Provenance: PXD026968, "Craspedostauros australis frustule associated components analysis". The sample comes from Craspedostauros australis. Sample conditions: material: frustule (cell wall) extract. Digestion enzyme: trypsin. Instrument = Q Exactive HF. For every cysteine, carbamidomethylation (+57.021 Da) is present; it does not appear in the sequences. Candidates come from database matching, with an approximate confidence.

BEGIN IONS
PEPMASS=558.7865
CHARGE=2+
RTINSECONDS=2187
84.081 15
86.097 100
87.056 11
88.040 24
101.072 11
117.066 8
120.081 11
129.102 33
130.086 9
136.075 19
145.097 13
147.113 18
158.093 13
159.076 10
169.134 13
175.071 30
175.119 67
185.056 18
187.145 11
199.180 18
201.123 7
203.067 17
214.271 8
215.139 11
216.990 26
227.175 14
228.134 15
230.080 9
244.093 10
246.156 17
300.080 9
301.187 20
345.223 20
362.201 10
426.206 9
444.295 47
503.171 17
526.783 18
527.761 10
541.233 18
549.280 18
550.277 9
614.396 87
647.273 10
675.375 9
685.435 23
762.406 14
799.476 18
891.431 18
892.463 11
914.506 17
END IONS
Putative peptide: DSDNAGIVVAR (0.99)
Mods: none | Theoretical neutral mass: 1115.5571 Da | Explained intensity: 54% | Backbone bonds with an ion: 8 of 10 | Source protein: tyrosine--tRNA ligase (CAUS1442_LOCUS3071, A0A7R9ZLJ2) | Protein positions: 83-93 | Order not shown by the fragments: D1-S2, G6-I7
Marked peaks: 175.119 (y1); 246.156 (y2); 345.223 (y3); 444.295 (y4); 614.396 (y6); 685.435 (y7); 799.476 (y8); 914.506 (y9); 203.067 (b2); 503.171 (b5); 158.093 (y1-NH3); 185.056 (b2-H2O); 300.080 (b3-H2O); 88.040 (a1); 175.071 (a2); 550.277 (parent-NH3++); 86.097 (imm L/I); 87.056 (imm N)